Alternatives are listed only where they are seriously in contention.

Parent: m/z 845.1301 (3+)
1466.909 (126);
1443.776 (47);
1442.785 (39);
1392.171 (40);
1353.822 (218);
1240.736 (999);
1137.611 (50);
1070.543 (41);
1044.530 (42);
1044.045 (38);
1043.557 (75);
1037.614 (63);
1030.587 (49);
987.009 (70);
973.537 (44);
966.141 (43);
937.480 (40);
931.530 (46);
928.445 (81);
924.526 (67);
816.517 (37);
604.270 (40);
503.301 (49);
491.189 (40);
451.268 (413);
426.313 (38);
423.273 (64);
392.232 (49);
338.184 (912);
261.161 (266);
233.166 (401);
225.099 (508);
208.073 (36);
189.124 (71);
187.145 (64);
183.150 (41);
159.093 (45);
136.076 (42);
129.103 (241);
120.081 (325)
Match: FLVDNFNIKPISTADEDLKAILG (possible)
Measured neutral mass: 2532.368 Da
Assignments: 120.081 [Imm-F] | 189.124 [y2] | 233.166 [a2] | 261.161 [b2] | 973.537 [y9] | 1442.785 [y14] | 1443.776 [y14 13C]
Probable second peptide in the scan: SHIIPLVDLSLWLGK (2+, m/z 846.01): 225.099 [b2] | 338.184 [b3] | 451.268 [b4] | 503.301 [y4] | 931.530 [y8] | 1030.587 [y9] | 1240.736 [y11] | 1353.822 [y12]

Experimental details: The study's record names Nitratidesulfovibrio vulgaris str. Hildenborough and Methanococcus maripaludis S2. Sample conditions: material: whole cells; medium: CCMA medium, anaerobic, 37 °C; time: stationary phase. Proteins were cut into peptides with trypsin. The instrument in this experiment was Orbitrap Exploris 480; ions were fragmented by HCD.